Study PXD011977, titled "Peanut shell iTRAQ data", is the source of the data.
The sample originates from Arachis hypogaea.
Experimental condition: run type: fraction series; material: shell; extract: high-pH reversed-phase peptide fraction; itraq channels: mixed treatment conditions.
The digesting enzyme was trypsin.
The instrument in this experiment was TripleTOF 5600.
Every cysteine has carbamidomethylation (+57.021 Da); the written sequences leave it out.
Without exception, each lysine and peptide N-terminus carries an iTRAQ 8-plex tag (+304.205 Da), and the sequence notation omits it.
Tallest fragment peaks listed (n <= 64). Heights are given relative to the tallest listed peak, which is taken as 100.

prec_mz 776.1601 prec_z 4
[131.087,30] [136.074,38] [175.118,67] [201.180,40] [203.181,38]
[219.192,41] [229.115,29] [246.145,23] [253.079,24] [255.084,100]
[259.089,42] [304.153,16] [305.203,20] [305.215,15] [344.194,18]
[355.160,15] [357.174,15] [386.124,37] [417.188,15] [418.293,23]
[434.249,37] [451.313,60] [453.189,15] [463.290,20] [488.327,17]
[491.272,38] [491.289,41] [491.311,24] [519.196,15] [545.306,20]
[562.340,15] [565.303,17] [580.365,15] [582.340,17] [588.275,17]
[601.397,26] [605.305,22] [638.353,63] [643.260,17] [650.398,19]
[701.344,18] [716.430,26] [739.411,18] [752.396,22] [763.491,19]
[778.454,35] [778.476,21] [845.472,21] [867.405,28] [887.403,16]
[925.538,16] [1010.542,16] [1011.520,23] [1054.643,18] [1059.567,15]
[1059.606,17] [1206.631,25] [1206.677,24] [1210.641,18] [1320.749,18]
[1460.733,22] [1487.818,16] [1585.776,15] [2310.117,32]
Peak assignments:
136.07: imm(Y)
175.12: y1
357.17: int QDL
463.29: a1
488.33: y4
491.29: b1
601.40: y5
638.35: b2
716.43: y6
1010.54: b6
1059.57: y9
1206.63: y10
1487.82: y13
Matches:
- WFPTSSVVEYNPAIFSQQDLSIIR | 90%
Elemental formula: C137[13C]7H217N34[15N]O41
Mass error: -2.0 ppm
Cleavages seen: 10 of 23
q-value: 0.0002